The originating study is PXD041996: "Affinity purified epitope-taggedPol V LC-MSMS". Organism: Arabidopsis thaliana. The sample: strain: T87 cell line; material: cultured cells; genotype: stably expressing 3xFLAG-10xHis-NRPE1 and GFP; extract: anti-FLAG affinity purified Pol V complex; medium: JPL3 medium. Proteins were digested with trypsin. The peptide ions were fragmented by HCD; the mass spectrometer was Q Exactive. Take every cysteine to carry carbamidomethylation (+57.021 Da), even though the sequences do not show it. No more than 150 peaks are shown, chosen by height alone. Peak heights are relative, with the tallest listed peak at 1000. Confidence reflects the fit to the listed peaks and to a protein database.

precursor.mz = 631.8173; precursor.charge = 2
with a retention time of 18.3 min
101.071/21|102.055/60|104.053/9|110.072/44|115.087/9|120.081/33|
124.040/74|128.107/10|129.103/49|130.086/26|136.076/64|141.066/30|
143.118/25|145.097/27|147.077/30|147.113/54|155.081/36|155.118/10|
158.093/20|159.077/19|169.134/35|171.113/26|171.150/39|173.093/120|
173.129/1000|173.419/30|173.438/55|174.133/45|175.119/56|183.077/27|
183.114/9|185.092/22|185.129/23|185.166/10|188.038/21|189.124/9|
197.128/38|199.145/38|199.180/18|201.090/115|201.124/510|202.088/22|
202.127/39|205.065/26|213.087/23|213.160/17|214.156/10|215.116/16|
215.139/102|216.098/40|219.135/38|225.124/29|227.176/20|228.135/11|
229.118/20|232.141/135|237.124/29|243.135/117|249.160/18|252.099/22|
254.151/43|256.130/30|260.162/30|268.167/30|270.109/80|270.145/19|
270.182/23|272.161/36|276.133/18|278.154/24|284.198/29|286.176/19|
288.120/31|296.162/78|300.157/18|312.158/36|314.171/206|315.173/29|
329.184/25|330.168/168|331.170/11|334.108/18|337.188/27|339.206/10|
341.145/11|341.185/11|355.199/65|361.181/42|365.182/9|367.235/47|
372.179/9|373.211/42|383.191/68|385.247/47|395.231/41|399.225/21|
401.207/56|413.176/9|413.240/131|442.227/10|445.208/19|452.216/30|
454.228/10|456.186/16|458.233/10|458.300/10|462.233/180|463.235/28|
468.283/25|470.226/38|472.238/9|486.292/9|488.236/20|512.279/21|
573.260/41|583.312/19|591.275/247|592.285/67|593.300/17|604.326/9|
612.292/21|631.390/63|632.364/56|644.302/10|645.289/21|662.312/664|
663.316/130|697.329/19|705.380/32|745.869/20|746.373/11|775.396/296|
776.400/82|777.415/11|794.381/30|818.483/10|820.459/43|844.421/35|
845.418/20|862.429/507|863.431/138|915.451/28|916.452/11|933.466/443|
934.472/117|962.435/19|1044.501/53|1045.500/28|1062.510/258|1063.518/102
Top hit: SLEASLAETEGR (secure)
Modified residues: none
Molecular formula: C51H87N15O22
Calculated monoisotopic mass: 1261.6150 Da
Matched intensity: 71%
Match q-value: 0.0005
From protein: Keratin, type I cytoskeletal 10 (KRT10, P13645)
Protein positions: 388-399
Observed mass: 1261.620 Da
Stretches of unproven order: S1-L2
Fragment matches: {"102.055": "imm E", "141.066": "internal AS-18", "158.093": "y1-17", "159.077": "internal AS", "173.129": "a2", "174.133": "a2 M+1", "175.119": "y1", "183.114": "b2-18", "185.129": "internal LA", "201.124": "b2", "202.127": "b2 M+1", "215.116": "y2-17", "215.139": "internal LE-28", "225.124": "internal LE-18", "232.141": "y2", "243.135": "internal LE", "254.151": "internal ASL-18", "270.109": "internal EAS-18", "272.161": "internal ASL", "288.120": "internal EAS", "296.162": "internal LEA-18", "312.158": "b3-18", "314.171": "internal LEA", "315.173": "internal LEA M+1", "330.168": "b3", "331.170": "b3 M+1", "361.181": "y3", "373.211": "a4", "383.191": "b4-18", "401.207": "b4", "445.208": "y4-17", "458.233": "y9-18^2+", "462.233": "y4", "463.235": "y4 M+1", "470.226": "b5-18", "488.236": "b5", "573.260": "y5-18", "583.312": "b6-18", "591.275": "y5", "644.302": "y6-18", "645.289": "y6-17", "662.312": "y6", "663.316": "y6 M+1", "775.396": "y7", "776.400": "y7 M+1", "844.421": "y8-18", "845.418": "y8-18 M+1", "862.429": "y8", "863.431": "y8 M+1", "915.451": "y9-18", "916.452": "y9-18 M+1", "933.466": "y9", "934.472": "y9 M+1", "1044.501": "y10-18", "1045.500": "y10-18 M+1", "1062.510": "y10", "1063.518": "y10 M+1"}